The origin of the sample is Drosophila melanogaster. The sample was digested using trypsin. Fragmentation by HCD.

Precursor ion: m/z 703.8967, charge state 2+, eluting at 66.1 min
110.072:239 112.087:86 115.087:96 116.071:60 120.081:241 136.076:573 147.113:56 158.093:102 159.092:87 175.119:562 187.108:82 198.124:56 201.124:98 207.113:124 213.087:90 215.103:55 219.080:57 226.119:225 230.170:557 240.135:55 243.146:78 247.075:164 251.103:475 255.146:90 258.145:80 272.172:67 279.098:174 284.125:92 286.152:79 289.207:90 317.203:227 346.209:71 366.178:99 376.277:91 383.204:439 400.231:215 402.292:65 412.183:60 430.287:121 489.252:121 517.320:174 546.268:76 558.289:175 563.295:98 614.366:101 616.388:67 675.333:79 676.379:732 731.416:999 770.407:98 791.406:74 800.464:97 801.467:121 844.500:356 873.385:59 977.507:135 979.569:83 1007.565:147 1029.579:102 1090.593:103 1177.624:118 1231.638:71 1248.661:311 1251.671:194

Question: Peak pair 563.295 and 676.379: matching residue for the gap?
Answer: The two peaks differ by 113.084; this matches leucine or isoleucine (L/I), residue mass 113.084.

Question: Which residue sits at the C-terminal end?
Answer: It is arginine (R).

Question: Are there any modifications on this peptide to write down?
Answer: Yes, it carries a TMT 6/10/11-plex tag on the N-terminus.

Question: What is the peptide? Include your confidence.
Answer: [TMT6plex]-SLSVDLYPQR
Conf.: 99%

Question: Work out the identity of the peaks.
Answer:
175.119	y1
400.231	y3
563.295	y4
676.379	y5
791.406	y6
977.507	y8
1090.593	y9
317.203	b1
430.287	b2
517.320	b3
616.388	b4
731.416	b5
844.500	b6
1007.565	b7
158.093	y1-NH3
286.152	y2-NH3
383.204	y3-NH3
546.268	y4-NH3
289.207	a1
402.292	a2
979.569	a7
187.108	internal SV
198.124	internal PQ-CO
201.124	internal LS
215.103	internal VD
226.119	internal PQ
112.087	Imm-R-NH3
136.076	Imm-Y
230.170	intact tag

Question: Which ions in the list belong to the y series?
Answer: y1, y3, y4, y5, y6, y8 and y9.

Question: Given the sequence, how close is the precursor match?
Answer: Referenced to the computed m/z of 703.8957, the error is +1.4 ppm.